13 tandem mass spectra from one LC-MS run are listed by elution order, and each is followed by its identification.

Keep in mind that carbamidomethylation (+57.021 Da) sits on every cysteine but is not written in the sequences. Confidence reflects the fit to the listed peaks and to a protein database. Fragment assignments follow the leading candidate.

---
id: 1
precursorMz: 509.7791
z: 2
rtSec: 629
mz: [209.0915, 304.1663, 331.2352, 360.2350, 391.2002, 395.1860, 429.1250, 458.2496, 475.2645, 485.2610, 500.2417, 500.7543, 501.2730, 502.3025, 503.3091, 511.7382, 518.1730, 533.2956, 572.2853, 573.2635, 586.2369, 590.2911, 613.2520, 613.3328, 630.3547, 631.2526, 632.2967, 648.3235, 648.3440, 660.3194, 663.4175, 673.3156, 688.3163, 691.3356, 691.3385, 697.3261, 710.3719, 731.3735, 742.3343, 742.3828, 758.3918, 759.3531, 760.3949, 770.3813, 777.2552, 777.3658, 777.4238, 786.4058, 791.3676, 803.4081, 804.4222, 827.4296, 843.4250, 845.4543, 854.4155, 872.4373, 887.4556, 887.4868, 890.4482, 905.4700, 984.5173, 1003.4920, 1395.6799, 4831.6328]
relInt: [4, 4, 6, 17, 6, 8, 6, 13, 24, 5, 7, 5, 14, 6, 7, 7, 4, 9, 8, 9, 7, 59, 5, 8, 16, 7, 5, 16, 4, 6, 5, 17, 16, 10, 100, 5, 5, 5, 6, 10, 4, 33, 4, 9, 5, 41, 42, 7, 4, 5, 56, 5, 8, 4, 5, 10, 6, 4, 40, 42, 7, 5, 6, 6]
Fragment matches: 331.2352: y3 +ALK | 533.2956: y5 +SD | 648.3235: y6 +D | 777.3658: y7 +E | 890.4482: y8 +L | 688.3163: b6 | 759.3531: b7 +A | 872.4373: b8 +L | 742.3343: b7-NH3 | 660.3194: a6
Sequence: KLEDSDALK
Certainty: very strong, 99%
Elemental formula: C43H75N11O17
Intensity explained: 22%
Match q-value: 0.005

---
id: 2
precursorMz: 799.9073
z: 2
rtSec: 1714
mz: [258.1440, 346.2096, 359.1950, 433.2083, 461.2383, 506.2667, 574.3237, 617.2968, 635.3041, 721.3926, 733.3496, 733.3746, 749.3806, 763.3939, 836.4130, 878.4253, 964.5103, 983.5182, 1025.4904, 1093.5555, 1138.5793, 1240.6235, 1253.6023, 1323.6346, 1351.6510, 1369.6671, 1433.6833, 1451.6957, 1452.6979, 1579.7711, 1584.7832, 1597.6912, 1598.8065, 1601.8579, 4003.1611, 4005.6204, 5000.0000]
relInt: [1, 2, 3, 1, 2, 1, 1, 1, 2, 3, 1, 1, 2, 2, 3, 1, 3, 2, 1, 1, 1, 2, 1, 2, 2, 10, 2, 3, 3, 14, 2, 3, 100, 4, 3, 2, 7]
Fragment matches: 346.2096: y3 +AQK | 461.2383: y4 +D | 574.3237: y5 +I | 721.3926: y6 +F | 836.4130: y7 +D | 964.5103: y8 +K | 1093.5555: y9 +E | 1240.6235: y10 +F | 1369.6671: y11 +E | 749.3806: y12++ +K | 359.1950: b3 +TKE | 506.2667: b4 +F | 635.3041: b5 +E | 763.3939: b6 +K | 878.4253: b7 +D | 1025.4904: b8 +F | 1138.5793: b9 +I | 1253.6023: b10 +D | 1452.6979: b12 +AQ | 258.1440: y2-NH3 | 1351.6510: y11-H2O | 617.2968: b5-H2O | 1598.8065: precursor
Sequence: TKEFEKDFIDAQK
Certainty: very strong, 99%
Elemental formula: C72H111N17O24
Intensity explained: 76%
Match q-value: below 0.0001

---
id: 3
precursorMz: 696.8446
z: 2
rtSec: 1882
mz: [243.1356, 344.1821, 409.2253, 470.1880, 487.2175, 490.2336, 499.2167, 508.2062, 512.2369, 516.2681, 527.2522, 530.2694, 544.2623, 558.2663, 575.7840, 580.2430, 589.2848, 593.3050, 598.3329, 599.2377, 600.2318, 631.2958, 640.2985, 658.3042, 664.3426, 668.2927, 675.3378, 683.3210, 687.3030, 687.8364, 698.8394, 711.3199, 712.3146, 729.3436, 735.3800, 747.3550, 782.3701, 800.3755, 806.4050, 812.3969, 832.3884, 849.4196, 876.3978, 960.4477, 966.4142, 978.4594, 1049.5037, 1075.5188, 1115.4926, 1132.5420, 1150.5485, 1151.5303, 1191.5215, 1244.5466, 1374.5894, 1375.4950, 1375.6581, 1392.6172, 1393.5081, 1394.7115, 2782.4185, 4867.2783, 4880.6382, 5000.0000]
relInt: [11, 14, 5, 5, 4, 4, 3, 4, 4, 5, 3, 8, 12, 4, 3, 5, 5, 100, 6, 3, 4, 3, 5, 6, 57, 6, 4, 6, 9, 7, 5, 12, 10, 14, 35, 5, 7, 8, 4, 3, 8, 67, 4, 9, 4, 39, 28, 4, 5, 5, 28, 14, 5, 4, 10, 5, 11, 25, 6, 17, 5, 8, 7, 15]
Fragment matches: 409.2253: y3 +SFR | 593.3050: y5 +PS | 664.3426: y6 +A | 735.3800: y7 +A | 849.4196: y8 +N | 978.4594: y9 +E | 1049.5037: y10 +A | 1150.5485: y11 +T | 575.7840: y11++ | 640.2985: y12++ +E | 243.1356: b2 +LE | 344.1821: b3 +T | 544.2623: b5 +AE | 658.3042: b6 +N | 729.3436: b7 +A | 800.3755: b8 +A | 832.3884: y8-NH3 | 960.4477: y9-H2O | 1132.5420: y11-H2O | 631.2958: y12-H2O++ | 712.3146: b7-NH3 | 782.3701: b8-H2O | 516.2681: a5 | 687.8364: precursor-H2O++
Sequence: LETAENAAPSSFR
Certainty: very strong, 99%
Elemental formula: C59H93N17O22
Intensity explained: 65%
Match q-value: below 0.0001

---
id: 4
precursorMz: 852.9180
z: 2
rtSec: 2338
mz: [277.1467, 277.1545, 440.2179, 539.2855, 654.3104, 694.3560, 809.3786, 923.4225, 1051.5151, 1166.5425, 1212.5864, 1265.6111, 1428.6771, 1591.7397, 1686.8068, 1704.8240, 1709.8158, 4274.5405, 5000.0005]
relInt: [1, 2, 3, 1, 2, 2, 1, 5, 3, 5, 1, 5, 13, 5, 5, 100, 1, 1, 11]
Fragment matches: 694.3560: y5 | 809.3786: y6 +D | 923.4225: y7 +N | 1051.5151: y8 +K | 1166.5425: y9 +D | 1265.6111: y10 +V | 1428.6771: y11 +Y | 1591.7397: y12 +Y | 277.1545: b2 +IY | 440.2179: b3 +Y | 539.2855: b4 +V | 654.3104: b5 +D | 1704.8240: precursor
Sequence: IYYVDKNDNEYLR
Certainty: very strong, 99%
Elemental formula: C77H113N19O25
Intensity explained: 88%
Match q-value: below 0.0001

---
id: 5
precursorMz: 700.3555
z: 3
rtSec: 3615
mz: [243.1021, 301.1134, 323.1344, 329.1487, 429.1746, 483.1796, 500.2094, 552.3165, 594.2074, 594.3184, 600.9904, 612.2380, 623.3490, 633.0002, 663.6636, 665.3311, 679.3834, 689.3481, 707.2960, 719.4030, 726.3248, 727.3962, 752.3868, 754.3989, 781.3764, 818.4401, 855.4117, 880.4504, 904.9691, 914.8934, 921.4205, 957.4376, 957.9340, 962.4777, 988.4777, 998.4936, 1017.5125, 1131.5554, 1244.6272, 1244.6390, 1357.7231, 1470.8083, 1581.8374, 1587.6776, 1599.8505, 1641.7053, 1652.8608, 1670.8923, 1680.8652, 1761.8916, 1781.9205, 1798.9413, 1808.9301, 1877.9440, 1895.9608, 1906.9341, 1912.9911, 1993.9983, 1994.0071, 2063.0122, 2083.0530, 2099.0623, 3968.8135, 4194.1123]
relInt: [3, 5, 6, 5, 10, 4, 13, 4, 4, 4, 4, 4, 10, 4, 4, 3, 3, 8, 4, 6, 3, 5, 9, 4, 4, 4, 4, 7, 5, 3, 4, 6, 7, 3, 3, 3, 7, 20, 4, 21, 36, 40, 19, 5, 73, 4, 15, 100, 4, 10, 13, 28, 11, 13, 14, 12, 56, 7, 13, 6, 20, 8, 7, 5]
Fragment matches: 552.3165: y4 | 623.3490: y5 +A | 752.3868: y6 +E | 880.4504: y7 +Q | 1017.5125: y8 +H | 1131.5554: y9 +N | 1244.6390: y10 +L | 1357.7231: y11 +L | 1470.8083: y12 +I | 1599.8505: y13 +E | 1670.8923: y14 +A | 1798.9413: y15 +Q | 1912.9911: y16 +N | 301.1134: b3 +DAN | 429.1746: b4 +Q | 500.2094: b5 +A | 855.4117: b8 +EIL | 727.3962: y12-NH3++ | 1581.8374: y13-H2O | 1652.8608: y14-H2O | 1781.9205: y15-NH3 | 1895.9608: y16-NH3 | 483.1796: b5-NH3 | 665.3311: b12-H2O++ | 1906.9341: b17-H2O | 2099.0623: precursor | 329.1487: internal-QAE
Sequence: DANQAEILLNHQEAYLTR
Certainty: very strong, 99%
Elemental formula: C90H143N27O31
Intensity explained: 72%
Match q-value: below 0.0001

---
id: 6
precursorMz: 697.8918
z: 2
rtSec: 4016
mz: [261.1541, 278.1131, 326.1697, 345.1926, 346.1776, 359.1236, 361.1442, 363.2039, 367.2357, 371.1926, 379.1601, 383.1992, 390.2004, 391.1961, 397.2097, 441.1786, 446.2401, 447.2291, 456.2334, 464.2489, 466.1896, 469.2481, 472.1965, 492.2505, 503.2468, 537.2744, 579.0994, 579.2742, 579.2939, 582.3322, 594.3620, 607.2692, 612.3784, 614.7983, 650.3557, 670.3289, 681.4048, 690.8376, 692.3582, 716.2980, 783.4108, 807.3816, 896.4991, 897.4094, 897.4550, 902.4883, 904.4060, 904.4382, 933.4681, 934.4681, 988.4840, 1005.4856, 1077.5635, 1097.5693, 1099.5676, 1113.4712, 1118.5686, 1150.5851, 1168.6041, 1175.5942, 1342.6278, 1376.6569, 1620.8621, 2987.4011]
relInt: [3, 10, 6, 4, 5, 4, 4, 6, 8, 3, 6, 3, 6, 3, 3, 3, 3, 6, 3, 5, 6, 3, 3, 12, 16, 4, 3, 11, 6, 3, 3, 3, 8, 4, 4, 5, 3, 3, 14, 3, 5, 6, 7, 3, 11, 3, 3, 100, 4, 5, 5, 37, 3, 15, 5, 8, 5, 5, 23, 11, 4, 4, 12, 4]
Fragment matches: 397.2097: y3 +YSK | 670.3289: y5 +IC | 783.4108: y6 +L | 897.4550: y7 +N | 1097.5693: y9 +SI | 1168.6041: y10 +A | 612.3784: b6 | 383.1992: y6-H2O++ | 1150.5851: y10-H2O | 367.2357: b4-H2O | 594.3620: b6-H2O
Sequence: LIASINLICYSK
Certainty: very strong, 99%
Elemental formula: C63H107N15O18S
Intensity explained: 18%
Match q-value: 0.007

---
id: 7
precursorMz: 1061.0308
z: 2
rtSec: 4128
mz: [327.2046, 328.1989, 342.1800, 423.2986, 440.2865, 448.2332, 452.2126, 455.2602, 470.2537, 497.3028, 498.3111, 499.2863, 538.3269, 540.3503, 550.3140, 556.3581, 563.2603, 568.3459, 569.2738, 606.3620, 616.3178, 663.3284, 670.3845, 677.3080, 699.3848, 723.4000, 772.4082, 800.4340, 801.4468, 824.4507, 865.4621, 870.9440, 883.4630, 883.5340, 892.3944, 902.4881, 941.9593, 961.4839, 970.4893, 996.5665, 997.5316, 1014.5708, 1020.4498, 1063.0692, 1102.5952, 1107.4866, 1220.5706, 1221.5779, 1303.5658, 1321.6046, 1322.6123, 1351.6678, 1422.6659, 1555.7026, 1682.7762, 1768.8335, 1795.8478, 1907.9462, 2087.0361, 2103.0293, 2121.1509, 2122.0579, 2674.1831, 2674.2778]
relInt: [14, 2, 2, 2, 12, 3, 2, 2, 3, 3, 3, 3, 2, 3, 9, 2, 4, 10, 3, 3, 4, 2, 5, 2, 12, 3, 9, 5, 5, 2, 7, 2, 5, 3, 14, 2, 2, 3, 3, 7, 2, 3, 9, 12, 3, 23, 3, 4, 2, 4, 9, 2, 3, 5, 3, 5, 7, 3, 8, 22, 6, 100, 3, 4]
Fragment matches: 448.2332: y3 +CIR | 563.2603: y4 +D | 677.3080: y5 +N | 892.3944: y7 +NT | 1020.4498: y8 +Q | 1107.4866: y9 +S | 1220.5706: y10 +I | 1321.6046: y11 +T | 1422.6659: y12 +T | 1907.9462: y17 | 327.2046: b3 +NVI | 440.2865: b4 +I | 497.3028: b5 +G | 568.3459: b6 +A | 699.3848: b7 +M | 800.4340: b8 +T | 1014.5708: b10 +TI | 883.4630: b9-H2O | 996.5665: b10-H2O | 997.5316: b10-NH3 | 540.3503: a6 | 1221.5779: y10 isotope
Sequence: NVIIGAMTTISQNTNDCIR
Certainty: very strong, 99%
Elemental formula: C86H149N27O31S2
Intensity explained: 35%
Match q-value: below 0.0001

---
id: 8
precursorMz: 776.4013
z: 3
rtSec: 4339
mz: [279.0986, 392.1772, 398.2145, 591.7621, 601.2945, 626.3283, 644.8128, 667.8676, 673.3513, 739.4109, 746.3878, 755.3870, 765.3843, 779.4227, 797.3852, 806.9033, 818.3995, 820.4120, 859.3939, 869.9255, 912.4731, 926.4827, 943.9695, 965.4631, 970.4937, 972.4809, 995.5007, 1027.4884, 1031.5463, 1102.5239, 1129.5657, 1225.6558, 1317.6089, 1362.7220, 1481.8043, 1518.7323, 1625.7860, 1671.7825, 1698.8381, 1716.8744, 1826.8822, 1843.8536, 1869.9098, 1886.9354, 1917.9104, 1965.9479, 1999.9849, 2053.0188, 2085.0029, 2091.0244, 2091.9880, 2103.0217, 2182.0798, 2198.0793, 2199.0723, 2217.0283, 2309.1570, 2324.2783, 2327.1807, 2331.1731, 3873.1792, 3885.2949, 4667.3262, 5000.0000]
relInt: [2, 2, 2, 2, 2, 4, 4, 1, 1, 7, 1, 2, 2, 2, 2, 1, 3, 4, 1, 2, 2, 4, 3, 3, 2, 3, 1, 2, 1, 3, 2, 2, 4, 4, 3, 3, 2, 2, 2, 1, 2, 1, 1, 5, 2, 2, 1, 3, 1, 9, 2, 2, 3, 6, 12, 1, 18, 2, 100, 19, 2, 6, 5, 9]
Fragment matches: 818.3995: y7 | 965.4631: y8 +F | 1102.5239: y9 +H | 1886.9354: y16 | 943.9695: y16++ | 2199.0723: y19 +PTN | 1225.6558: b11 | 1362.7220: b12 +H | 755.3870: b13++ +F | 869.9255: b15++ +DN | 926.4827: b16++ +L | 2053.0188: b18 +SN | 765.3843: y13-H2O++ | 1869.9098: y16-NH3 | 2085.0029: y18-NH3 | 2182.0798: y19-NH3 | 673.3513: b12-NH3++ | 746.3878: b13-H2O++ | 2327.1807: precursor
Sequence: KPTNPIEFLANHFDNLSNQK
Certainty: strong, 90%
Elemental formula: C104H159N29O32
Intensity explained: 50%
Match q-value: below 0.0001

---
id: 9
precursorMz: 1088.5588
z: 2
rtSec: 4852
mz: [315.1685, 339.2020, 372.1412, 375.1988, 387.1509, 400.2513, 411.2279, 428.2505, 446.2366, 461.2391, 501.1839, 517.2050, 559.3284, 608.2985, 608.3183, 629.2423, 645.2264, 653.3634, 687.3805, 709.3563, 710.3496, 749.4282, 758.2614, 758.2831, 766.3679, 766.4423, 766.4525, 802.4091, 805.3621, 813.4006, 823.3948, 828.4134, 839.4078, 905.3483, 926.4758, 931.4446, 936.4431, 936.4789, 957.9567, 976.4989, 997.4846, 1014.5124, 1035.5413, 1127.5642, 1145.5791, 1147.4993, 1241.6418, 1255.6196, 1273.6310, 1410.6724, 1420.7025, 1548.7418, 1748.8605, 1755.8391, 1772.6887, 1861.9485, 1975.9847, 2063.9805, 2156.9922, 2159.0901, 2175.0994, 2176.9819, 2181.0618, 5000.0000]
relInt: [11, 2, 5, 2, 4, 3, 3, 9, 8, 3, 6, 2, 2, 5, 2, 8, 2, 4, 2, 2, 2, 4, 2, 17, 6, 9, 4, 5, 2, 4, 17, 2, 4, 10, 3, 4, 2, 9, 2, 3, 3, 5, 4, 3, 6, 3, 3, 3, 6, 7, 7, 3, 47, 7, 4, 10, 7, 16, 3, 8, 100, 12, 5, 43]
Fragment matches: 461.2391: y4 | 608.2985: y5 +F | 709.3563: y6 +T | 766.3679: y7 +G | 823.3948: y8 +G | 936.4789: y9 +L | 1035.5413: y10 +V | 1410.6724: y13 +CSQ | 1748.8605: y16 +PQI | 1861.9485: y17 +L | 1975.9847: y18 +N | 315.1685: b3 +SLN | 428.2505: b4 +L | 653.3634: b6 +PQ | 766.4423: b7 +I | 926.4758: b8 +C | 1145.5791: y11-H2O | 411.2279: b4-NH3 | 749.4282: b7-NH3 | 339.2020: internal-LPQ
Sequence: SLNLPQICSQVLGGTFADQK
Certainty: very strong, 99%
Elemental formula: C94H154N26O31S
Intensity explained: 33%
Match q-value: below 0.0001

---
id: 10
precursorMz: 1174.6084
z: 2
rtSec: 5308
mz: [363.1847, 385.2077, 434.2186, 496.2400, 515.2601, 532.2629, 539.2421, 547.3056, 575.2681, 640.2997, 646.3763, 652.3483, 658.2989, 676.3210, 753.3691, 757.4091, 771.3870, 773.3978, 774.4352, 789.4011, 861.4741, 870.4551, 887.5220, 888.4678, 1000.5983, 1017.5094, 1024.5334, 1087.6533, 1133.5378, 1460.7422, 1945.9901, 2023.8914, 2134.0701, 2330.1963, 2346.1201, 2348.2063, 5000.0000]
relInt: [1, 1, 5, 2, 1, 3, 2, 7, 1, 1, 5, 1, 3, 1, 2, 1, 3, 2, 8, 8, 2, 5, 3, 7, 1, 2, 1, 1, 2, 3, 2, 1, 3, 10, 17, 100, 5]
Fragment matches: 363.1847: y3 +DTK | 434.2186: y4 +A | 547.3056: y5 +L | 646.3763: y6 +V | 774.4352: y7 +Q | 887.5220: y8 +I | 1000.5983: y9 +L | 1087.6533: y10 +S | 1460.7422: y13 +EDE | 1945.9901: y18 | 2134.0701: y20 +ST | 532.2629: b5 | 676.3210: b7 +GS | 789.4011: b8 +L | 888.4678: b9 +V | 1017.5094: b10 +E | 757.4091: y7-NH3 | 385.2077: b4-H2O | 658.2989: b7-H2O | 771.3870: b8-H2O | 870.4551: b9-H2O | 2348.2063: precursor
Sequence: LTSTEGSLVEDESLIQVLADTK
Certainty: very strong, 99%
Elemental formula: C100H170N24O40
Intensity explained: 78%
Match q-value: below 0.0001

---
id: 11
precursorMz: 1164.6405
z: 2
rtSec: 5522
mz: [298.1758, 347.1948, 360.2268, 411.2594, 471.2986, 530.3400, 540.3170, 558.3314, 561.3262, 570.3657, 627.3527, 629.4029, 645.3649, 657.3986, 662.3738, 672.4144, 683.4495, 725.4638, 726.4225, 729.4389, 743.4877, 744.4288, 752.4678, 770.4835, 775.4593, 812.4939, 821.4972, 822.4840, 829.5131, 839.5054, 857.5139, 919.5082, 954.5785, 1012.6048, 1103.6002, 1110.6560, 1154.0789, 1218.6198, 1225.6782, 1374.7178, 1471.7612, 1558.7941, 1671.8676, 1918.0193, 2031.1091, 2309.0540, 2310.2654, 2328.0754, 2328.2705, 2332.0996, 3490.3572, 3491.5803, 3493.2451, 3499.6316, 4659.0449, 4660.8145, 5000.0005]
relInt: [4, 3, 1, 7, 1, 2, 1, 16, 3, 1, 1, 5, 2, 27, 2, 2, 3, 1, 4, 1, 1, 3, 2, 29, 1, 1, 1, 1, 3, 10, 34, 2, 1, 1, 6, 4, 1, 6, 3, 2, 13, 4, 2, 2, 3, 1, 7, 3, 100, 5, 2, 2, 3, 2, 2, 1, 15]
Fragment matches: 347.1948: y3 +AEK | 561.3262: y5 +TL | 662.3738: y6 +T | 775.4593: y7 +L | 919.5082: y9 +GS | 1103.6002: y11 +PS | 1218.6198: y12 +D | 1374.7178: y14 +GV | 1471.7612: y15 +P | 1558.7941: y16 +S | 1671.8676: y17 +L | 1918.0193: y19 +FV | 2031.1091: y20 +I | 298.1758: b3 +SPI | 411.2594: b4 +I | 558.3314: b5 +F | 657.3986: b6 +V | 770.4835: b7 +L | 857.5139: b8 +S | 954.5785: b9 +P | 1110.6560: b11 +GV | 1225.6782: b12 +D | 540.3170: b5-H2O | 752.4678: b7-H2O | 839.5054: b8-H2O | 629.4029: a6 | 2328.2705: precursor | 360.2268: internal-IFV | 471.2986: internal-PIIF | 570.3657: internal-PIIFV | 683.4495: internal-PIIFVL
Sequence: SPIIFVLSPGVDPSGSLTTLAEK
Certainty: very strong, 99%
Elemental formula: C106H174N24O34
Intensity explained: 81%
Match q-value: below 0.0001

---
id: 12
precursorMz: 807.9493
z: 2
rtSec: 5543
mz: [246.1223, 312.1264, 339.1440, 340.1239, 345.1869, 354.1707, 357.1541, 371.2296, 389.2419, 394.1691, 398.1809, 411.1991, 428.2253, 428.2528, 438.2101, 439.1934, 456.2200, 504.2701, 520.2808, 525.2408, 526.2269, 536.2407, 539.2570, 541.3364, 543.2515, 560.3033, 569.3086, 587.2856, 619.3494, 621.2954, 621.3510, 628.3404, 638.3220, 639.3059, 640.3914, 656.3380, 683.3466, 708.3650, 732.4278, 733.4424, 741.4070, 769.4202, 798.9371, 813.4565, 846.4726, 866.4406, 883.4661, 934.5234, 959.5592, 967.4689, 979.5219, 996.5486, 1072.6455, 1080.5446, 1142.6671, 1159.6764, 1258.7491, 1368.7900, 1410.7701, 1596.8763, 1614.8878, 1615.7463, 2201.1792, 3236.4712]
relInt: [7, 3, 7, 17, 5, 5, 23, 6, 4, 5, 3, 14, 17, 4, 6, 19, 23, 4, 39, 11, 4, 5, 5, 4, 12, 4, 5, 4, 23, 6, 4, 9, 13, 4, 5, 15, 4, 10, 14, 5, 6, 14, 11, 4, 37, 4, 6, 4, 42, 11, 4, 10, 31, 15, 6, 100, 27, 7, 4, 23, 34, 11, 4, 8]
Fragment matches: 389.2419: y3 +ELK | 520.2808: y4 +M | 619.3494: y5 +V | 732.4278: y6 +I | 846.4726: y7 +N | 959.5592: y8 +L | 1072.6455: y9 +L | 1159.6764: y10 +S | 1258.7491: y11 +V | 357.1541: b5 | 456.2200: b6 +V | 543.2515: b7 +S | 656.3380: b8 +L | 769.4202: b9 +L | 883.4661: b10 +N | 996.5486: b11 +I | 371.2296: y3-H2O | 1368.7900: y12-H2O | 339.1440: b5-H2O | 340.1239: b5-NH3 | 438.2101: b6-H2O | 439.1934: b6-NH3 | 525.2408: b7-H2O | 526.2269: b7-NH3 | 638.3220: b8-H2O | 639.3059: b8-NH3 | 866.4406: b10-NH3 | 979.5219: b11-NH3 | 428.2253: a6 | 628.3404: a8 | 798.9371: precursor-H2O++ | 1614.8878: precursor | 428.2528: internal-QVSL
Sequence: GGGGQVSLLNIVMELK
Certainty: very strong, 99%
Elemental formula: C70H123N19O22S
Intensity explained: 74%
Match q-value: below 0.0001

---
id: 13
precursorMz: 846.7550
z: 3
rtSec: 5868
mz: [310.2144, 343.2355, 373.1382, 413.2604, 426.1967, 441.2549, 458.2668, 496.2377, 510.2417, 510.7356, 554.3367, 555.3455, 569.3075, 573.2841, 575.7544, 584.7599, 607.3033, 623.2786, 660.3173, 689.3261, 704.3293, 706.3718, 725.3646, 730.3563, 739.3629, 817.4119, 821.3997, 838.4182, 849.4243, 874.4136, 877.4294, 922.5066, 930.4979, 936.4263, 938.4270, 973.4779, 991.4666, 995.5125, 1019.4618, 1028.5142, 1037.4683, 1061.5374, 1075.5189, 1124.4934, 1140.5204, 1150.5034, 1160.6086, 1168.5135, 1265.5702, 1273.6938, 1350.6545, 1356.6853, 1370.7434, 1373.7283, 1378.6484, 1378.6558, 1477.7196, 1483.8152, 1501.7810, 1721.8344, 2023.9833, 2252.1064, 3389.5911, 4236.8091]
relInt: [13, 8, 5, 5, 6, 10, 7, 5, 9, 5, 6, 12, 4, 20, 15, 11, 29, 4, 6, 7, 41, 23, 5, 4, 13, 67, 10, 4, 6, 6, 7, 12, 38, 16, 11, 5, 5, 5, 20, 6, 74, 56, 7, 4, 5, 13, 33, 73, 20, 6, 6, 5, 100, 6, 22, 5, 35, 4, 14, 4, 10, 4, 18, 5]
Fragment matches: 343.2355: y3 +PVK | 458.2668: y4 +D | 573.2841: y5 +D | 704.3293: y6 +M | 817.4119: y7 +I | 930.4979: y8 +I | 1061.5374: y9 +M | 1160.6086: y10 +V | 1273.6938: y11 +I | 1370.7434: y12 +P | 1501.7810: y13 +M | 607.3033: b6 | 706.3718: b7 +V | 821.3997: b8 +D | 936.4263: b9 +D | 1037.4683: b10 +T | 1168.5135: b11 +M | 584.7599: b11++ | 1265.5702: b12 +P | 1378.6484: b13 +I | 1477.7196: b14 +V | 739.3629: b14++ | 1721.8344: b16 +MI | 1019.4618: b10-H2O | 1150.5034: b11-H2O | 575.7544: b11-H2O++ | 730.3563: b14-H2O++ | 1140.5204: a11 | 1350.6545: a13 | 310.2144: internal-PIV | 441.2549: internal-MPIV | 554.3367: internal-PIVMI
Sequence: HGPLAMVDDTMPIVMIIMDDPVK
Certainty: very strong, 99%
Elemental formula: C111H184N26O33S4
Intensity explained: 80%
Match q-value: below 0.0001

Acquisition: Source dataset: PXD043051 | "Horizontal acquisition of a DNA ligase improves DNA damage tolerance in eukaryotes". Sample from Adineta vaga. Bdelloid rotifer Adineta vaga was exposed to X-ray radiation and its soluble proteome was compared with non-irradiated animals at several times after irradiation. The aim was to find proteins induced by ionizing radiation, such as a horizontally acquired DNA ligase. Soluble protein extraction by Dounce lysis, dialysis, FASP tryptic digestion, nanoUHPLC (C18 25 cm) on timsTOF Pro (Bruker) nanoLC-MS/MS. Sample conditions: material: whole animal soluble protein extract. Digestion enzyme: trypsin. Mass spectrometer used: timsTOF Pro.